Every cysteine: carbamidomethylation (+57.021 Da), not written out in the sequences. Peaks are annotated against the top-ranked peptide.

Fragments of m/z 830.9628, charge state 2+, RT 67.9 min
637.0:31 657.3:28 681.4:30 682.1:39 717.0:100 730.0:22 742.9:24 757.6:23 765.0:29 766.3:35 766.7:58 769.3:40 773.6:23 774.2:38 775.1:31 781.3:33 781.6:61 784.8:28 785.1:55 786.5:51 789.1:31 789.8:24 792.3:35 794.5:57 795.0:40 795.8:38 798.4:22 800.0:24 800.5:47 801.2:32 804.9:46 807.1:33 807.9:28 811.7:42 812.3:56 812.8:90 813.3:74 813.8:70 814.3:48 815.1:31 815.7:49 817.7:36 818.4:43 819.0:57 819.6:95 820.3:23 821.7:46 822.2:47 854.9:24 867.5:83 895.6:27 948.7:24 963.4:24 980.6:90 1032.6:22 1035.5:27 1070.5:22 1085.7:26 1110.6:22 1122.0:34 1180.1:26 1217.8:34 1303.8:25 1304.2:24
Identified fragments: 766.7 -> y7; 867.5 -> y8; 980.6 -> y9; 1303.8 -> y12; 717.0 -> y13++; 681.4 -> b6; 794.5 -> b7; 895.6 -> b8; 822.2 -> precursor-H2O++
Putative peptide: LDQ[+0.9840]PIILTGFSTLNK (weak)
Observed mass: 1659.911 Da

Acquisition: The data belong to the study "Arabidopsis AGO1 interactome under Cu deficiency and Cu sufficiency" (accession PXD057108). Source species: Arabidopsis thaliana. Sample details: strain: Col-0; material: seedlings; time: 12 days growth; extract: Strep-Tactin affinity purification of TST-AGO1 complexes. Proteolysis: trypsin. For these measurements the instrument was Orbitrap Fusion and fragmentation was done by CID. Fragment tolerance: 0.5 m/z.